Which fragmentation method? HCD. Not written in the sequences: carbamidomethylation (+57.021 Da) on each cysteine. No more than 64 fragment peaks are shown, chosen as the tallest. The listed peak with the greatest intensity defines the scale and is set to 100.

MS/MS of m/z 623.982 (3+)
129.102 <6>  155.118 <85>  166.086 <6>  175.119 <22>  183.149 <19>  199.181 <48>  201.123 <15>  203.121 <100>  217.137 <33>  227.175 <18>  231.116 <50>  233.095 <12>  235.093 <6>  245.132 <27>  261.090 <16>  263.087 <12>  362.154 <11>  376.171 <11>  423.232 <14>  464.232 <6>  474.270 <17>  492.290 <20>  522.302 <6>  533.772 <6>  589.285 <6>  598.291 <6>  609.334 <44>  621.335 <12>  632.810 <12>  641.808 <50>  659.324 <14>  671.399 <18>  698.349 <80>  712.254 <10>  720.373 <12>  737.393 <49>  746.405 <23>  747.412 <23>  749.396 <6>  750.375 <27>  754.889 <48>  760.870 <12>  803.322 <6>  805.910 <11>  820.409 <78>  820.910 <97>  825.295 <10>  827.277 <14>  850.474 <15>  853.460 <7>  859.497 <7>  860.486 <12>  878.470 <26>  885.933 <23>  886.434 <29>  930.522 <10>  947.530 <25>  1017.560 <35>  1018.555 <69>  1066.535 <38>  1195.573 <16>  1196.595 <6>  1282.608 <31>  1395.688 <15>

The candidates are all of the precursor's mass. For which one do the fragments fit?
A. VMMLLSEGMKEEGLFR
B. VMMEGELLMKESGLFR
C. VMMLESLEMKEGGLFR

Best fit: A
b and y ions matched in the spectrum: 18 for A, 7 for B and 11 for C.

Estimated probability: 99%
Fragment assignments: y1 = 175.119 | y4 = 492.290 | y5 = 621.335 | y6 = 750.375 | y7 = 878.470 | y9 = 1066.535 | y9++ = 533.772 | y10 = 1195.573 | y10++ = 598.291 | y11 = 1282.608 | y11++ = 641.808 | y12 = 1395.688 | y12++ = 698.349 | y13++ = 754.889 | y14++ = 820.409 | y15++ = 885.933 | b2 = 231.116 | b3 = 362.154 | y10-H2O++ = 589.285 | y11-H2O++ = 632.810 | a2 = 203.121 | int LL-CO = 199.181 | int LS = 201.123 | int ML-CO = 217.137 | int LL = 227.175 | int MM-CO = 235.093 | int ML = 245.132 | int MM = 263.087 | int MML = 376.171 | y14++ M+1 = 820.910 | y15++ M+1 = 886.434